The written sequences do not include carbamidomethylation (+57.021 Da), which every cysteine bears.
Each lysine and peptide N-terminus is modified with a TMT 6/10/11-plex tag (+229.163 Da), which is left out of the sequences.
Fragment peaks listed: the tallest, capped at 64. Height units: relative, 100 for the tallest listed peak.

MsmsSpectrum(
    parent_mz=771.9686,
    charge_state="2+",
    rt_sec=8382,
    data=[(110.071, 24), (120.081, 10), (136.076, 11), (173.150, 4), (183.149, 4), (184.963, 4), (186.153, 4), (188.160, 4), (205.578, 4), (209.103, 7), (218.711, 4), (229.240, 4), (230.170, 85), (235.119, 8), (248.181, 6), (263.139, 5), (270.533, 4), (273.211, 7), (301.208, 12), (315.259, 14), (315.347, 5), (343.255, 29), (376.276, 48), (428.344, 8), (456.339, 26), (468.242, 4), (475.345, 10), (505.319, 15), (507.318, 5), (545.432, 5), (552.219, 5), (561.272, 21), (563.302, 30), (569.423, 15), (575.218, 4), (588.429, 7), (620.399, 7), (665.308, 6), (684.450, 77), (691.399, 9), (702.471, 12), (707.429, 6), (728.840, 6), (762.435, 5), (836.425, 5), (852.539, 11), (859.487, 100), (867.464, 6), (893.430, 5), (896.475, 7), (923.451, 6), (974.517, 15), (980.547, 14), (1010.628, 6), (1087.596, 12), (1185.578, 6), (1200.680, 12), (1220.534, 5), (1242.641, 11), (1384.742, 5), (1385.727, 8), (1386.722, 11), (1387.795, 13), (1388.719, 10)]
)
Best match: LLLDPAWEK - 99%
Molecular formula: C68[13C]8H121N13[15N]2O18; Monoisotopic mass: 1541.9223 Da; Bond coverage: 8 of 8; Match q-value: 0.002; Cleavage: one end was not made by the enzyme
Fragment assignments: 859.487 = y5, 230.170 = intact tag, 684.450 = b4, 376.276 = y1, 343.255 = b1, 456.339 = b2, 569.423 = b3, 974.517 = y6, 505.319 = y2, 315.259 = a1, 1200.680 = y8, 1087.596 = y7, 852.539 = b6, 691.399 = y3, 428.344 = a2, 762.435 = y4

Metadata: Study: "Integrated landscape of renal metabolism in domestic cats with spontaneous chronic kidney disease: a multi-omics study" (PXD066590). Species of origin: Felis catus. Sample details: material: kidney medulla. The protease used was trypsin. Spectra from Orbitrap Fusion Lumos.